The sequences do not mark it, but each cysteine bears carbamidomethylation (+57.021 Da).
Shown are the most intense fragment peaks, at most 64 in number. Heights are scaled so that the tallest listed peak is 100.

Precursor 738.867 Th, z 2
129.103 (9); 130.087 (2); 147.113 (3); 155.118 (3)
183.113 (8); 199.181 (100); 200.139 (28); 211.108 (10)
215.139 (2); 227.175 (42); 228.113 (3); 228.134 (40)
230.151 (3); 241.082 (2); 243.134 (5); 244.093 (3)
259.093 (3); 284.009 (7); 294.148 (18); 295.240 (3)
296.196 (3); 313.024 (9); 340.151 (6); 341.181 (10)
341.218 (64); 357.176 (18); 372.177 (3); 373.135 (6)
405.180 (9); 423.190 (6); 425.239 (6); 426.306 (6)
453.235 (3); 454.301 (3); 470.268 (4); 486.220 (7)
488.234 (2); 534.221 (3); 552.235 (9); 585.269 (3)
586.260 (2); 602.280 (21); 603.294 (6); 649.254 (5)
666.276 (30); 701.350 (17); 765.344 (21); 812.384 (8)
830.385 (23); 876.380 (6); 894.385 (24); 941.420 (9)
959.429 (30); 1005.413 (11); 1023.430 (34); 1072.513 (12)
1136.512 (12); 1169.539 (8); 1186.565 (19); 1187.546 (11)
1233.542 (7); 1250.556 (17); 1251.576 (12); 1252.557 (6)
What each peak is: [(129.103, "y1-H2O"), (130.087, "y1-NH3"), (147.113, "y1"), (199.181, "a2"), (200.139, "IN-CO internal"), (215.139, "LE-CO internal"), (227.175, "b2"), (228.134, "IN internal"), (230.151, "y2-CH4SO"), (241.082, "EE-H2O internal"), (243.134, "LE internal"), (244.093, "NE internal"), (259.093, "EE internal"), (294.148, "y2"), (341.218, "b3"), (357.176, "NLE internal"), (372.177, "LEE internal"), (373.135, "NEE internal"), (405.180, "y3-H2O"), (423.190, "y3"), (426.306, "a4"), (454.301, "b4"), (486.220, "NLEE internal"), (488.234, "y4-CH4SO"), (534.221, "y4-H2O"), (552.235, "y4"), (602.280, "y5-CH4SO"), (649.254, "y5-NH3"), (666.276, "y5"), (701.350, "y6-CH4SO"), (765.344, "y6"), (830.385, "y7-CH4SO"), (876.380, "y7-H2O"), (894.385, "y7"), (959.429, "y8-CH4SO"), (1005.413, "y8-H2O"), (1023.430, "y8"), (1072.513, "y9-CH4SO"), (1136.512, "y9"), (1186.565, "y10-CH4SO"), (1250.556, "y10")]
Top candidate: IINLEEVNEEM(ox)K (confident)
Monoisotopic mass: 1475.7178 Da | Intensity explained: 82% | Source protein: Ribosome-recycling factor, mitochondrial (MRRF, Q96E11) | Species: Homo sapiens | Neutral mass: 1475.719 Da | Order not shown by the fragments: none

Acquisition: Sample organism: Homo sapiens. MS2 fragmentation method: HCD.